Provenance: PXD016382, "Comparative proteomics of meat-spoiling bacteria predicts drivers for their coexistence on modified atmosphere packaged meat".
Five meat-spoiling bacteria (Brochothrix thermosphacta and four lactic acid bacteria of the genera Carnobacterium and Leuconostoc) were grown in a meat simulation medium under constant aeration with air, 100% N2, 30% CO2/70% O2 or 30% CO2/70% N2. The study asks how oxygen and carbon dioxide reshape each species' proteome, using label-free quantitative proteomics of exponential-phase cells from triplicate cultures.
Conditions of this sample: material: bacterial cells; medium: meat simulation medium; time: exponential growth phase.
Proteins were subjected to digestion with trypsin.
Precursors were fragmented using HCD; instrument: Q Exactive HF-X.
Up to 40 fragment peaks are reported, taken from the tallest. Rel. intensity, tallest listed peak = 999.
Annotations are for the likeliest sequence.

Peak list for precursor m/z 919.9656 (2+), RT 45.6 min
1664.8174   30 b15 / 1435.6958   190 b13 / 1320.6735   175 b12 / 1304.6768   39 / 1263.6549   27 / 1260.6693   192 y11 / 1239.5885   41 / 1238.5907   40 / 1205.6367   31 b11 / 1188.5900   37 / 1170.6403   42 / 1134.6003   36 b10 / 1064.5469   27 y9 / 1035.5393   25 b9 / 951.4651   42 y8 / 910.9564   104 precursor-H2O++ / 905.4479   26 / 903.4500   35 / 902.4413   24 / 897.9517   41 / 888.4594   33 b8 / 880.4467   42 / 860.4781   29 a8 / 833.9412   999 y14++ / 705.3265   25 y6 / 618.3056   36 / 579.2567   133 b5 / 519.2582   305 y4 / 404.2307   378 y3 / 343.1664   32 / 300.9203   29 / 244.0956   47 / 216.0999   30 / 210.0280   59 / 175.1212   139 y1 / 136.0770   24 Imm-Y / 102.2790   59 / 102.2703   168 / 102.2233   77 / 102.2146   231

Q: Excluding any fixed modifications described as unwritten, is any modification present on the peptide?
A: The answer is no.

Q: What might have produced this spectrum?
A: GDSYRPVIFVADDTQR (confidence 99%)

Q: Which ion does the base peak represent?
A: m/z 833.9412 is identified as y14++, representing the last 14 residues (SYRPVIFVADDTQR), charge 2+.

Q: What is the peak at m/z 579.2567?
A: m/z 579.2567: b5, the first 5 residues (GDSYR), charge 1+.